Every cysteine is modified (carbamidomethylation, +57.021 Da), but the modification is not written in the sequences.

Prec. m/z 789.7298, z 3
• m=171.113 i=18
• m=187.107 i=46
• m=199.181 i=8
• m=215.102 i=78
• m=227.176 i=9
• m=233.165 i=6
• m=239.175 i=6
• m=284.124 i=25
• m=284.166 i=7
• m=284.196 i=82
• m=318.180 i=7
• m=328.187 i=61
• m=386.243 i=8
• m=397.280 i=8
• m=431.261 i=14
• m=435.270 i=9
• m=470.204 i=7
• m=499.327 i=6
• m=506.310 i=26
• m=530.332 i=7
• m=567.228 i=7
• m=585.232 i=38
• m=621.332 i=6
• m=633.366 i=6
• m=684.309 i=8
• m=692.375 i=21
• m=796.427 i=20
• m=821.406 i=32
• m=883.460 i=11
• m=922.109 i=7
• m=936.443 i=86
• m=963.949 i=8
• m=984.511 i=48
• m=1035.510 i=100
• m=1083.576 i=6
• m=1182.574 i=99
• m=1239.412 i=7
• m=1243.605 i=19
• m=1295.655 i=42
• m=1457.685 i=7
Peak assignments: y5 633.366, y6 +Y 796.427, y7 +S 883.460, y8 +T 984.511, y9 +V 1083.576, y10 +C 1243.605, y16++ 963.949, b2 +DV 215.102, b3 +L 328.187, a2 187.107, PGE internal 284.124, PGEW internal 470.204, PGEWD internal 585.232
Top hit: DVLLPGEWDVCVTSYEMLIK (confidence 0.99)
PTMs: only the fixed ones
Formula: C107H167N23O33S2
Theoretical neutral mass: 2366.1538 Da
Precursor error: +5.8 ppm
Matched intensity: 37%
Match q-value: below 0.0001
Measured neutral mass: 2366.168 Da
Order taken from the database: D1-V2, P5-V10, E16-K20
Probable co-eluting peptide: GLLLFVDEADAFLR (2+), giving b2 171.113, b3 284.196, b4 397.280, y3 435.270, y4 506.310, y5 621.332, y6 692.375, y8 936.443, y9 1035.510, y10 1182.574, y11 1295.655

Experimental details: Biological source: Mus musculus. Digestion of the proteins employed trypsin. Recorded with HCD fragmentation (instrument: Q Exactive).